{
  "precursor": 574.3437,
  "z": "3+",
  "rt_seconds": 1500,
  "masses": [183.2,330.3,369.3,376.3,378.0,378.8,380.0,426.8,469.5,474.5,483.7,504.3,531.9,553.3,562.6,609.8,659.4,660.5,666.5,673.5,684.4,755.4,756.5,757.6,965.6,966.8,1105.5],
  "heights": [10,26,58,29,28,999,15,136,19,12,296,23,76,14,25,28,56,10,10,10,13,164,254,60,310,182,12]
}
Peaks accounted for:
- 376.3: y1 +K(+229.16)
- 659.4: y3 +PW
- 330.3: y3^2
- 756.5: y4 +P
- 684.4: b6
- 755.4: b7 +A
- 426.8: b8^2 +P
- 965.6: b9 +L
- 531.9: b10^2 +P
- 369.3: b7-18^2
- 483.7: y6^2 or b9^2
- 660.5: y3 isotope
- 757.6: y4 isotope
Call: (+229.16)-PAAGGTAPLPPWK(+229.16)
Chance of being right: 99%
Mods: a TMT 6/10/11-plex tag on the N-terminus and a TMT 6/10/11-plex tag on K13
Molecular formula: C76[13C]8H131N17[15N]2O19
Bonds covered: 6 of 12
Precursor neutral mass: 1720.009 Da
Order not shown by the fragments: P1-T6, P11-W12

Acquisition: Source species: Homo sapiens. Conditions of this sample: material: cell line lysate. Digestion enzyme: trypsin. Instrument: Orbitrap Fusion (fragmentation by CID). Low-resolution MS/MS; allow 0.5 m/z on fragment masses.